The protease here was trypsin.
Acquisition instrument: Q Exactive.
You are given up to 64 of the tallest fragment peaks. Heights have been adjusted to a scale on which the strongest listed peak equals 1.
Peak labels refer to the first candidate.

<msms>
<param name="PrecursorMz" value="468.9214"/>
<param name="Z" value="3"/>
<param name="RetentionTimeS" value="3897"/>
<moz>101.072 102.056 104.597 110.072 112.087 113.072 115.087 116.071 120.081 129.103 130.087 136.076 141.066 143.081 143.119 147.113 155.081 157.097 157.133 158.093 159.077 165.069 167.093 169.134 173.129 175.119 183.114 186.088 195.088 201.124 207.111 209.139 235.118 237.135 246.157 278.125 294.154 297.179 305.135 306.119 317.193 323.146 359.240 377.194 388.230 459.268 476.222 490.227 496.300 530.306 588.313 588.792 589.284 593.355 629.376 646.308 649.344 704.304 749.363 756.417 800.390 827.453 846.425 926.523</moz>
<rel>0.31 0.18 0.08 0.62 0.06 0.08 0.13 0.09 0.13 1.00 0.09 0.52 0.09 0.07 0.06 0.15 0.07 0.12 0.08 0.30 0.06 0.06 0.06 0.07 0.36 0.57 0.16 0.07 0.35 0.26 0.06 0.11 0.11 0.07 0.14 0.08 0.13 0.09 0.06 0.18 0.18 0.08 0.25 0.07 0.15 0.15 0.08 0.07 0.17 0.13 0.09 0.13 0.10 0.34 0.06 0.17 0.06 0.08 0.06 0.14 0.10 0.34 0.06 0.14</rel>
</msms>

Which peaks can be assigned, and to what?
101.072 Q immonium; 110.072 H immonium; 112.087 R-17 immonium; 129.103 a2; 136.076 Y immonium; 157.097 b2; 158.093 y1-17; 167.093 internal GH-28; 175.119 y1; 186.088 internal QG; 195.088 internal GH; 209.139 internal HV-28; 235.118 internal PH; 237.135 internal HV; 246.157 y2; 294.154 internal GHV; 297.179 y5(2+); 323.146 internal QGH; 359.240 y3; 496.300 y4; 593.355 y5; 649.344 b7; 756.417 y6; 827.453 y7; 926.523 y8

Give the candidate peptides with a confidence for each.
GVQGHVAYPHLAR (firm)
Likely also present: LDGRYPDEAAAAR (3+), giving 317.193 y3; 388.230 y4; 459.268 y5; 588.313 y6; 800.390 y8